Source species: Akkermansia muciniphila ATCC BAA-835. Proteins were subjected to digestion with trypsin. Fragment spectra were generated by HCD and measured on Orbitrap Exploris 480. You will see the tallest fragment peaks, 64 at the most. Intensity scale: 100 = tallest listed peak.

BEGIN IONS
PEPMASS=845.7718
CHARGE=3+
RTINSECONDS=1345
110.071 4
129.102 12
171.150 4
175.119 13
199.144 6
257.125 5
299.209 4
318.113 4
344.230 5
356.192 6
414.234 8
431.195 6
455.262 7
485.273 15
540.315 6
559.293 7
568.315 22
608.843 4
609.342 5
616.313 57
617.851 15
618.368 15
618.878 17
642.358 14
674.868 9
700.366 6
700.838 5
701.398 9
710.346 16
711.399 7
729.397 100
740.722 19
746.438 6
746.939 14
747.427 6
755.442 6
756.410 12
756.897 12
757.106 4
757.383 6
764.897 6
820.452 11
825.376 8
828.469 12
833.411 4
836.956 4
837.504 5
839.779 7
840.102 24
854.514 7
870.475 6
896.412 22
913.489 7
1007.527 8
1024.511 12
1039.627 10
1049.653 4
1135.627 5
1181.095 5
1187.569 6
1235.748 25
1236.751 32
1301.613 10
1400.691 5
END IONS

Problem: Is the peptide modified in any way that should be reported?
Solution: None to report.

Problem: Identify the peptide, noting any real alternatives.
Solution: SLDLRDGIHKVNYKADGVTYDR, probability 99%

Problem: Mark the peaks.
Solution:
  840.10 parent-NH3^3+
  896.41 y8
  568.32 b10^2+
  740.72 y19^3+
  710.35 y6
  617.85 b11^2+
  175.12 y1
  1024.51 y9
  756.41 b13^2+
  820.45 b14^2+
  1301.61 y11
  674.87 b12^2+
  825.38 y7
  1007.53 b9
  913.49 b16^2+
  839.78 parent-H2O^3+
  1187.57 y10
  700.37 b6
  870.48 b8
  764.90 y13^2+
  757.38 b7
  1400.69 y12
  609.34 b11-NH3^2+
  1181.10 b21^2+
  1135.63 b10
  700.84 y12^2+
  608.84 b11-H2O^2+
  110.07 immonium H
  833.41 y14^2+